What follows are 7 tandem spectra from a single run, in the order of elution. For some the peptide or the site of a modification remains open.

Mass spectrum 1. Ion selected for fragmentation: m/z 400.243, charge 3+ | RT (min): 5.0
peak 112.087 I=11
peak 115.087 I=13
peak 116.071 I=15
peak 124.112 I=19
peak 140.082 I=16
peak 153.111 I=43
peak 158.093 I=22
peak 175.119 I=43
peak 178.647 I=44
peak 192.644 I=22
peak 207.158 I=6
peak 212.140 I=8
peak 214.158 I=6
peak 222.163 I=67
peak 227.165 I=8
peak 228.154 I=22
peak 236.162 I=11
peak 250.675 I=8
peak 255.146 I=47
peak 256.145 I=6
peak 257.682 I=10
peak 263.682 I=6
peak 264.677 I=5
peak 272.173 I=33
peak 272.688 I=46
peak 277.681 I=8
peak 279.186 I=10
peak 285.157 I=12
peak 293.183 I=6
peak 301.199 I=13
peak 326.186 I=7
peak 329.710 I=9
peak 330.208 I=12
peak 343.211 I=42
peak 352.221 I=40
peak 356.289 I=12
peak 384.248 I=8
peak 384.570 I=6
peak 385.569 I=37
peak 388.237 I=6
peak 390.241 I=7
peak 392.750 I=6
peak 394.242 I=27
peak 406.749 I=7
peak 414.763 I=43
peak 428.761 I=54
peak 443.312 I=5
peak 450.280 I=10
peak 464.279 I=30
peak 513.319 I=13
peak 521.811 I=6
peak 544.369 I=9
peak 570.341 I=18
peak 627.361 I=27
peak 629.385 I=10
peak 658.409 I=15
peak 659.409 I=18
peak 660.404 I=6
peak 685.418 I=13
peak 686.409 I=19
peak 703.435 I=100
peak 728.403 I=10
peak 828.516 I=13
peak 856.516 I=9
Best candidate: (+229.16)-TAVQNLAPR
Reliability: 95%
Chemical formula: C49[13C]4H92N15[15N]O15
Calculated monoisotopic mass: 1197.7033 Da
Backbone bonds with an ion: 4 of 8
Taxon: Homo sapiens
Neutral mass: 1197.707 Da
Labelled peaks: imm(R-NH3) (112.087) | y1-NH3 (158.093) | y1 (175.119) | y2-NH3 (255.146) | y2 (272.173) | y3-NH3 (326.186) | y3 (343.211) | b2-H2O (384.248) | p-H2O^3 (394.242) | y5 (570.341) | b4 (629.385) | a6 (828.516) | b6 (856.516)

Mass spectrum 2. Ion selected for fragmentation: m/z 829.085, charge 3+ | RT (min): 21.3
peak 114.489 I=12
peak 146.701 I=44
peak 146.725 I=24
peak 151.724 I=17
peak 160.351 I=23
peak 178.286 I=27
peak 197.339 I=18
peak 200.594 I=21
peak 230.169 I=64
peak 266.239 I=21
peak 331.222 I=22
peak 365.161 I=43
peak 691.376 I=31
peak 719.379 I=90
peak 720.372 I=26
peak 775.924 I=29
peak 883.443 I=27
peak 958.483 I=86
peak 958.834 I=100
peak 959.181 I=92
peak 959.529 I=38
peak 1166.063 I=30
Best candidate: [+229.1629]-TTASEPVEQSEATSK[+229.1629]DCSR with an M+1 precursor
Reliability: 60%
Runners-up: none of these, 40%
Neutral mass: 2484.233 Da (M+1 peak)
Labelled peaks: intact tag (230.169) | b1 (331.222) | y3 (365.161) | b5 (719.379) | y14^2 (883.443)

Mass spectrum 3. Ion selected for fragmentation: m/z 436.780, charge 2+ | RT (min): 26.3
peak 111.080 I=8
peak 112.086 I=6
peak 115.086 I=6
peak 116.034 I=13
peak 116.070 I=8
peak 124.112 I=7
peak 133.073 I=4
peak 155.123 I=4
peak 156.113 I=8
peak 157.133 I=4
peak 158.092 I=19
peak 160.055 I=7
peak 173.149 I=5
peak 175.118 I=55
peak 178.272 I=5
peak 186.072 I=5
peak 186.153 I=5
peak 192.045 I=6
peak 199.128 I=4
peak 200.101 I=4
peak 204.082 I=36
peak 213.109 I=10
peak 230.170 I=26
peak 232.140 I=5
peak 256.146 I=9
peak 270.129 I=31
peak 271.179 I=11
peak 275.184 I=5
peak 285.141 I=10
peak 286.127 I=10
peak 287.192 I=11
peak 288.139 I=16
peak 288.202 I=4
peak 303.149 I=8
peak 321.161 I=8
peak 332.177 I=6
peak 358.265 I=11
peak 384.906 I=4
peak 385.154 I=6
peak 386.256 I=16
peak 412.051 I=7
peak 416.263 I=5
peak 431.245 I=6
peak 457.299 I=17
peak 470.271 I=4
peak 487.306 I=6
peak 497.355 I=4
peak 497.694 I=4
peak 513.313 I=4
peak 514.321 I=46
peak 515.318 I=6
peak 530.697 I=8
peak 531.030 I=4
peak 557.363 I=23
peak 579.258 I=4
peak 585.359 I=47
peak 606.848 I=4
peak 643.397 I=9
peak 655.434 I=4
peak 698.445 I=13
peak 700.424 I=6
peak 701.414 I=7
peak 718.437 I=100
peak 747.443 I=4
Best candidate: (+229.16)-GVAGALR
Reliability: 95%
Chemical formula: C35[13C]4H70N11[15N]O10
Calculated monoisotopic mass: 871.5442 Da
Backbone bonds with an ion: 6 of 6
Neutral mass: 871.545 Da
Labelled peaks: imm(R-NH3) (112.086) | y1-NH3 (158.092) | y1 (175.118) | intact tag (230.170) | y2-NH3 (271.179) | b1 (287.192) | y2 (288.202) | a2 (358.265) | b2 (386.256) | y4 (416.263) | b3 (457.299) | y5-NH3 (470.271) | y5 (487.306) | b4 (514.321) | a5 (557.363) | b5 (585.359) | b6 (698.445)

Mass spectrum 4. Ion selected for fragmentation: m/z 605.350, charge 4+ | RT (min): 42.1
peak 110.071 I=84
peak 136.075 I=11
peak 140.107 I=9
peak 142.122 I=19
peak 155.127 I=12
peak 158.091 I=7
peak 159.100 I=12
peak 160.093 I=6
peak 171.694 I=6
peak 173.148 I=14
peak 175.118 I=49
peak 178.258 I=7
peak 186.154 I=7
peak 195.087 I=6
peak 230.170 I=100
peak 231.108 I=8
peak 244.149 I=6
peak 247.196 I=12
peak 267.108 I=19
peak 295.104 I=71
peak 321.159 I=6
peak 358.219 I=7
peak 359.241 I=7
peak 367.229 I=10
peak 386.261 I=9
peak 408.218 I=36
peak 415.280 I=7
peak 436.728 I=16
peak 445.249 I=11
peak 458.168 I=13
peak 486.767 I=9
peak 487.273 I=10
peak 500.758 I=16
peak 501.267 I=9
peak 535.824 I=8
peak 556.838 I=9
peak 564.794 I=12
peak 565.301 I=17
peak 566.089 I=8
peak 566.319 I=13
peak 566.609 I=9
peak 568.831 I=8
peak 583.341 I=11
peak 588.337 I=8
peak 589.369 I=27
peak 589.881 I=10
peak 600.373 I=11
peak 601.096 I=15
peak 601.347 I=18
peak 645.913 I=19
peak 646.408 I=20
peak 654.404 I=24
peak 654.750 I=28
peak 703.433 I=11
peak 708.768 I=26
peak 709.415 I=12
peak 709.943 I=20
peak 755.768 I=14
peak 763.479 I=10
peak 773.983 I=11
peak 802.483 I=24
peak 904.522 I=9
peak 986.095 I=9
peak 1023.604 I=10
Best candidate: (+229.16)-GHYK(+100.02)GQQIGK(+229.16)VVQVYR
Reliability: 35%
Runners-up: none of these, 65%
Neutral mass: 2417.371 Da
Labelled peaks: imm(H) (110.071) | imm(Y) (136.075) | y1-NH3 (158.091) | y1 (175.118) | intact tag (230.170) | y2-NH3 (321.159) | b4^2 (408.218) | b5^2 (436.728) | b6^2 (500.758) | b7^2 (564.794) | b7^2+i (565.301) | y8^2 (589.369) | p-NH3^4 (601.096) | p-NH3^4+i (601.347) | y9^2 (645.913) | y10^2 (709.943) | y12^2 (802.483)

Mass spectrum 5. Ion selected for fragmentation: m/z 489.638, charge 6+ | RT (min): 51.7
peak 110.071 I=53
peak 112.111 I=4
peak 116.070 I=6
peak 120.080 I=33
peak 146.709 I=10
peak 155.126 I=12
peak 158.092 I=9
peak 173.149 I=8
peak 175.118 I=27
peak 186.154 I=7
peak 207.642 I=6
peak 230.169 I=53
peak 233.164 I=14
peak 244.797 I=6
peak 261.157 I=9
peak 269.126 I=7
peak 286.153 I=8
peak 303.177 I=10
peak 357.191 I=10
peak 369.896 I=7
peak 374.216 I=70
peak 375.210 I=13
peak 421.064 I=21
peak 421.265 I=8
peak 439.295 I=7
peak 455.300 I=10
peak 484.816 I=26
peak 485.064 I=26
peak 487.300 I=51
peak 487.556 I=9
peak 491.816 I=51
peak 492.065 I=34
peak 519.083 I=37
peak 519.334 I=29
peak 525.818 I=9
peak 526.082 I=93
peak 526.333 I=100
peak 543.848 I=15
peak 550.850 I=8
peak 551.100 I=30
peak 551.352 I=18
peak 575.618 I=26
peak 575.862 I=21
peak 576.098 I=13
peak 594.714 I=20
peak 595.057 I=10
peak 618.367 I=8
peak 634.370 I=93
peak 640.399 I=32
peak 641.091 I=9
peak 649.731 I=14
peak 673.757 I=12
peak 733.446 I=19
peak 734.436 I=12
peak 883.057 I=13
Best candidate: (+229.16)-ELEK(+229.16)K(+229.16)FSGK(+229.16)HVVFIAQR
Reliability: 90%
Chemical formula: C125[13C]16H230N30[15N]4O32
Calculated monoisotopic mass: 2931.7834 Da
Backbone bonds with an ion: 7 of 16
Neutral mass: 2931.784 Da
Labelled peaks: imm(H) (110.071) | imm(F) (120.080) | y1-NH3 (158.092) | y1 (175.118) | intact tag (230.169) | y2-NH3 (286.153) | y2 (303.177) | y3-NH3 (357.191) | y3 (374.216) | b5^3 (439.295) | y4 (487.300) | y5 (634.370) | y6 (733.446)

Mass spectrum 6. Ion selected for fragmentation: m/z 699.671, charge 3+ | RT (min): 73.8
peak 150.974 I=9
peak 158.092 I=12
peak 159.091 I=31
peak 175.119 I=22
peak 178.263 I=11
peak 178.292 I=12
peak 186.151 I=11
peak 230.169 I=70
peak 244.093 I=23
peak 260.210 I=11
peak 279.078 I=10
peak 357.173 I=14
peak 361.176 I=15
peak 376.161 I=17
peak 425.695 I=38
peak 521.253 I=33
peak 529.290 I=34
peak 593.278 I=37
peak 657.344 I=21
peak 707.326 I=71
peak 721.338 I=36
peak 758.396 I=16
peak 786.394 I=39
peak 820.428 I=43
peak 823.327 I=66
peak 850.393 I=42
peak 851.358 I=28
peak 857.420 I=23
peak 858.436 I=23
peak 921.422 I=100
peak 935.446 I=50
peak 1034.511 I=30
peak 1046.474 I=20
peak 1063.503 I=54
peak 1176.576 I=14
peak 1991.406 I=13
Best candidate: (+229.16)-M(+15.99)TDQEAIQDLWQW(+31.99)R
Reliability: 90%
Chemical formula: C88[13C]4H138N23[15N]O30S
Calculated monoisotopic mass: 2095.9836 Da
Backbone bonds with an ion: 9 of 13
Neutral mass: 2095.991 Da
Labelled peaks: y1-NH3 (158.092) | imm(W) (159.091) | y1 (175.119) | intact tag (230.169) | int. DQ (244.093) | y2-NH3 (376.161) | y3 (521.253) | b3 (593.278) | b4-CH4SO (657.344) | y4 (707.326) | b4 (721.338) | b5 (850.393) | b6-CH4SO (857.420) | b6 (921.422) | y6 (935.446) | b7 (1034.511) | y7-NH3 (1046.474) | y7 (1063.503) | y8 (1176.576)

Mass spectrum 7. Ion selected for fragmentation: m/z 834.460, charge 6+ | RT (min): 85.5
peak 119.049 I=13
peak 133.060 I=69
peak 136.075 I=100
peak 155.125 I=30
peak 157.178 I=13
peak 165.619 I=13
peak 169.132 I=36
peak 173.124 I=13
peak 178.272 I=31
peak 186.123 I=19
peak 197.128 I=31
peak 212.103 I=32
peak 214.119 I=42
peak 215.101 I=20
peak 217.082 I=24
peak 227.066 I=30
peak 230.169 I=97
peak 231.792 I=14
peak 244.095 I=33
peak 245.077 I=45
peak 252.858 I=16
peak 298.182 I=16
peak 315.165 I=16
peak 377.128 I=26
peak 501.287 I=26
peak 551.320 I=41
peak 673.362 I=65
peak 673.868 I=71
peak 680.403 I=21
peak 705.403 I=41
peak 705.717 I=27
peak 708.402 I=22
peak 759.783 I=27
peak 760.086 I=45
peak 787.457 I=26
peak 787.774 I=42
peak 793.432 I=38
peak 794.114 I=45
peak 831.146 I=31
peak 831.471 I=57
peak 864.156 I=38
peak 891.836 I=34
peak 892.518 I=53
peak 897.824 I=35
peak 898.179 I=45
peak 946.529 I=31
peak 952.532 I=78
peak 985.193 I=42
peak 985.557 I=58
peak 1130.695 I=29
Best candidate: (+229.16)-K(+229.16)RNEDEDSPNK(+229.16)LYTLVTYVPVTTFK(+229.16)NLQTVNVDEN with an M+1 precursor
Reliability: 85%
Runners-up: none of these, 15%
Chemical formula: C211[13C]16H363N51[15N]4O70
Calculated monoisotopic mass: 4999.6954 Da
Backbone bonds with an ion: 9 of 34
Neutral mass: 5000.716 Da (M+1 peak)
Labelled peaks: y1 (133.060) | imm(Y) (136.075) | intact tag (230.169) | y2-H2O (244.095) | y2-NH3 (245.077) | int. TVN (315.165) | y3 (377.128) | b5^2 (551.320) | b7^2 (673.362) | b7^2+i (673.868) | b12^3 (705.403) | b14^3 (793.432) | b15^3 (831.146) | b16^3 (864.156) | b17^3 (897.824)

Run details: The study's record names Homo sapiens and Rattus norvegicus. Digestion of the proteins employed Arg-C. The peptide ions were fragmented by HCD; the mass spectrometer was Orbitrap Fusion Lumos.